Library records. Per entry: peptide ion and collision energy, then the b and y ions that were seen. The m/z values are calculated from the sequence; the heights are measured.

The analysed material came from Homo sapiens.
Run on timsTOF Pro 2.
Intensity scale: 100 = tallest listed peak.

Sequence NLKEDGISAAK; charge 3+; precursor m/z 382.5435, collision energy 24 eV
218.150 42 y2
228.134 17 b2
289.187 40 y3
356.229 33 b3
376.219 100 y4
459.748 40 y9 2+
464.740 35 b9 2+
485.272 21 b4
489.303 41 y5
516.290 59 y10 2+
546.325 31 y6
600.299 24 b5
657.320 60 b6
661.352 39 y7
770.404 27 b7
790.394 22 y8
857.436 23 b8

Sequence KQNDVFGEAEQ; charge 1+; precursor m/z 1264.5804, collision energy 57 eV
486.231 49 b4
585.299 94 b5
680.289 47 y6
732.367 80 b6
779.357 47 y7
789.389 46 b7
918.432 81 b8
989.469 51 b9
1008.427 85 y9
1118.511 100 b10

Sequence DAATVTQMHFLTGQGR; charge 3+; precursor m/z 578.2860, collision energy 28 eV
258.108 27 b3
359.156 26 b4
360.199 14 y3
417.220 49 y4
458.225 29 b5
458.243 39 y8 2+
518.268 16 y5
523.764 60 y9 2+
587.793 51 y10 2+
631.352 21 y6
638.317 100 y11 2+
687.851 45 y12 2+
738.375 52 y13 2+
773.893 55 y14 2+
778.421 21 y7
915.480 28 y8
1046.520 21 y9
1275.626 10 y11
1316.630 10 b12

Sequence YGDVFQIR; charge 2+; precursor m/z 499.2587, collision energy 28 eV
288.203 70 y2
336.119 57 b3
416.262 66 y3
435.187 22 b4
563.330 72 y4
662.398 56 y5
710.314 37 b6
777.425 76 y6
834.447 100 y7

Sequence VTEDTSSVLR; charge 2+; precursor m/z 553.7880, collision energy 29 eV
201.123 7 b2
288.203 7 y2
330.166 8 b3
387.271 8 y3
445.193 9 b4
474.303 20 y4
546.241 8 b5
561.336 43 y5
662.383 26 y6
777.410 71 y7
819.373 10 b8
906.453 100 y8
932.457 1 b9
1007.500 18 y9

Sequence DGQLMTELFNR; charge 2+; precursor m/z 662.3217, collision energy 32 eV
289.162 60 y2
301.114 100 b3
414.198 46 b4
436.230 53 y3
545.239 48 b5
549.314 42 y4
646.286 38 b6
678.357 78 y5
775.329 59 b7
779.405 91 y6
888.413 38 b8
910.445 89 y7
1023.529 67 y8
1149.525 24 b10

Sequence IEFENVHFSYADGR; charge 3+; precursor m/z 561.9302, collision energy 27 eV
232.140 10 y2
243.134 15 b2
390.202 10 b3
418.204 11 y4
435.211 24 b7 2+
519.245 5 b4
552.261 15 b9 2+
581.268 5 y5
583.273 15 y10 2+
633.288 16 b5
647.794 18 y11 2+
668.300 10 y6
669.312 10 b11 2+
721.328 100 y12 2+
732.356 6 b6
785.850 41 y13 2+
815.368 10 y7
869.415 2 b7
952.427 14 y8
1165.538 5 y10
1294.581 7 y11

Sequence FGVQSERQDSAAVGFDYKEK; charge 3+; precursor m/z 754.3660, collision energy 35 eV
276.155 39 y2
432.224 8 b4
443.719 7 y7 2+
493.253 42 y8 2+
528.772 68 y9 2+
564.290 34 y10 2+
567.314 36 y4
567.762 65 b10 2+
603.281 58 b11 2+
607.806 46 y11 2+
638.799 66 b12 2+
648.299 28 b6
665.320 67 y12 2+
682.341 18 y5
688.334 43 b13 2+
716.844 49 b14 2+
804.400 35 b7
807.400 31 y14 2+
829.409 29 y6
847.892 77 b16 2+
871.921 47 y15 2+
886.430 51 y7
915.437 100 y16 2+
979.466 58 y17 2+
985.499 36 y8
1029.000 26 y18 2+
1056.536 26 y9
1057.993 40 b19 2+
1127.573 72 y10
1205.555 35 b11
1276.592 19 b12
1375.660 44 b13
1694.777 30 b16

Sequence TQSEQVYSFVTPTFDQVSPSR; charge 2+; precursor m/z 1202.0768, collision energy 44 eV
446.236 27 y4
574.247 100 b5
673.315 23 b6
673.363 58 y6
788.390 36 y7
836.378 55 b7
923.411 51 b8
935.458 51 y8
1070.479 55 b9
1133.559 42 y10
1169.547 40 b10
1234.606 47 y11
1270.595 41 b11
1480.743 53 y13
1567.775 38 y14

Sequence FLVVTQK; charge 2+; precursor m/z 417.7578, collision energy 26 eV
261.160 8 b2
275.171 4 y2
360.228 6 b3
376.219 11 y3
459.297 6 b4
475.287 20 y4
560.344 4 b5
574.356 100 y5
687.440 39 y6
688.403 2 b6

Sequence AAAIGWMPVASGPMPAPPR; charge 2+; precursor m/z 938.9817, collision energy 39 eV
214.119 14 b3
369.224 31 y3
440.262 56 y4
570.303 14 b6
701.344 96 b7
798.397 100 b8
822.429 94 y8
909.461 78 y9
1055.534 57 b11
1176.619 31 y12
1550.761 31 y15

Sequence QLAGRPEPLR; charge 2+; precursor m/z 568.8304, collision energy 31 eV
242.150 68 b2
385.256 35 y3
526.310 46 b5
611.351 65 y5
752.405 100 b7
767.452 49 y6
824.474 11 y7
895.511 48 y8
962.542 36 b9

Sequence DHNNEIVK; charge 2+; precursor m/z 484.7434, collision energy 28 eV
246.181 48 y2
253.093 44 b2
359.265 42 y3
367.136 77 b3
481.179 51 b4
488.308 28 y4
602.351 32 y5
610.222 100 b5
716.394 72 y6
723.306 43 b6
822.374 43 b7